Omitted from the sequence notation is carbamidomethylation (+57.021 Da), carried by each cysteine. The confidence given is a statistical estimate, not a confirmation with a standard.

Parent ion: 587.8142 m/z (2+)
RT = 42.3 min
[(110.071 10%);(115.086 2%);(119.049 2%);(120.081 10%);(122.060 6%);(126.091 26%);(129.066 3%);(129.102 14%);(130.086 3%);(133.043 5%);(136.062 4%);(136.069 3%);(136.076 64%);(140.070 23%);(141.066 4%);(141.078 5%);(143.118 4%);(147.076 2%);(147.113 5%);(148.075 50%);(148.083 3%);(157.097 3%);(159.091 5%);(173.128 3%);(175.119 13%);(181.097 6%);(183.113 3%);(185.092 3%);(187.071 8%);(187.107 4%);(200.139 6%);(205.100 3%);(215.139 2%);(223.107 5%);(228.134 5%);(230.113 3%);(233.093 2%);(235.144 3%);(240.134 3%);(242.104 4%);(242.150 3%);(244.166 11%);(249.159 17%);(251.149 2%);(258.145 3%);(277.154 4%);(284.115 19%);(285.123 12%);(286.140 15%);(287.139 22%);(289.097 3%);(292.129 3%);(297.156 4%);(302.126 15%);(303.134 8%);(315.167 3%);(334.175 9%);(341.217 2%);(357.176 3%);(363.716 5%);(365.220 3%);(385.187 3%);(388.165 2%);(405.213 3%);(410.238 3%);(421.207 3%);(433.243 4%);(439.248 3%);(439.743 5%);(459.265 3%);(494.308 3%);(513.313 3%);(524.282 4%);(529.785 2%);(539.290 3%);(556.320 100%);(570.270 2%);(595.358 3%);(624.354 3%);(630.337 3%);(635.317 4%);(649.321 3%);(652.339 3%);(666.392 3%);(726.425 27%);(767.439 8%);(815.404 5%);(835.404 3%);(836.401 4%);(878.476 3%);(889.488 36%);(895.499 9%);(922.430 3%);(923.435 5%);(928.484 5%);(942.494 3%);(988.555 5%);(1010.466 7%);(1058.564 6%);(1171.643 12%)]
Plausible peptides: {"ADVYK(ac)PNLGR": 0.90}
PTMs: acetylation on K5 | Elemental formula: C52H83N15O16 | Error: -0.3 ppm | Intensity explained: 39% | Backbone bonds with an ion: 6 of 9 | Observed mass: 1173.614 Da | Residues whose order the peaks leave open: A1-D2, N7-G9
Ions assigned: 175.119 -> y1, 459.265 -> y4, 556.320 -> y5, 726.425 -> y6, 363.716 -> y6 2+, 889.488 -> y7, 988.555 -> y8, 187.071 -> b2, 286.140 -> b3, 539.290 -> y5-NH3, 258.145 -> a3, 433.243 -> internal VYK(ac), 126.091 -> imm(K(ac)-NH3), 136.076 -> imm(Y), 143.118 -> imm(K(ac))

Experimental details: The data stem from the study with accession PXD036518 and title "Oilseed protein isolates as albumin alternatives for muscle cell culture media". The peptides result from digestion with trypsin. The spectra come from Orbitrap Exploris 480, and fragmentation was by HCD.